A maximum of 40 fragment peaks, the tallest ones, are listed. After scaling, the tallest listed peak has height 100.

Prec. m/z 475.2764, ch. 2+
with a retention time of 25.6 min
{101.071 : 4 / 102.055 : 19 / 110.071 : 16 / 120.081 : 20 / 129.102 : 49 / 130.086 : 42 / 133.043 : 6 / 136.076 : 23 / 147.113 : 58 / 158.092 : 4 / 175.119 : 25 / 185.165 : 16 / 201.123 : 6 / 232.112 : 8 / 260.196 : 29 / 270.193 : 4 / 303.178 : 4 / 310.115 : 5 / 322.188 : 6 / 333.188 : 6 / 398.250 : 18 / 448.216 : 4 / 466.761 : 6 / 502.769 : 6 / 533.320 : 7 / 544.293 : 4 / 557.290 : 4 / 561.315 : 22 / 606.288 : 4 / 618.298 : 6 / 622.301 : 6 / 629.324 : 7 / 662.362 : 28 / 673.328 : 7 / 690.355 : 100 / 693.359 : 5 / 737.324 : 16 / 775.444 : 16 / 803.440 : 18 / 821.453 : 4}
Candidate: RIQYEIK
Reliability: 98%
Could also be: none found
Calculated monoisotopic mass: 948.5393 Da; Backbone bonds with an ion: 5 of 6; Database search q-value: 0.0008; From protein: Metalloproteinase inhibitor 2 (TIMP2, P16035); Residues: 68-74; Precursor neutral mass: 948.538 Da; Stretches of unproven order: R1-I2
Peaks accounted for:
{101.071 : 4 (imm(Q)) / 102.055 : 19 (imm(E)) / 110.071 : 16 (unknown) / 120.081 : 20 (unknown) / 129.102 : 49 (y(1)-H2O) / 130.086 : 42 (y(1)-NH3) / 133.043 : 6 (unknown) / 136.076 : 23 (imm(Y)) / 147.113 : 58 (y(1)) / 158.092 : 4 (unknown) / 175.119 : 25 (unknown) / 185.165 : 16 (unknown) / 201.123 : 6 (unknown) / 232.112 : 8 (unknown) / 260.196 : 29 (y(2)) / 270.193 : 4 (b(2)) / 303.178 : 4 (unknown) / 310.115 : 5 (unknown) / 322.188 : 6 (unknown) / 333.188 : 6 (unknown) / 398.250 : 18 (b(3)) / 448.216 : 4 (unknown) / 466.761 : 6 (prec-NH3 2+) / 502.769 : 6 (unknown) / 533.320 : 7 (a(4)) / 544.293 : 4 (b(4)-NH3) / 557.290 : 4 (unknown) / 561.315 : 22 (b(4)) / 606.288 : 4 (unknown) / 618.298 : 6 (unknown) / 622.301 : 6 (unknown) / 629.324 : 7 (unknown) / 662.362 : 28 (a(5)) / 673.328 : 7 (b(5)-NH3) / 690.355 : 100 (b(5)) / 693.359 : 5 (unknown) / 737.324 : 16 (unknown) / 775.444 : 16 (a(6)) / 803.440 : 18 (b(6)) / 821.453 : 4 (unknown)}

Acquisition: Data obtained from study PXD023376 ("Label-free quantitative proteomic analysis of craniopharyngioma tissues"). This sample is of Homo sapiens origin. The sample: material: tumor tissue; clinical group: adamantinomatous craniopharyngioma. Proteins were subjected to digestion with trypsin. Precursors were fragmented using HCD; instrument: Q Exactive Plus.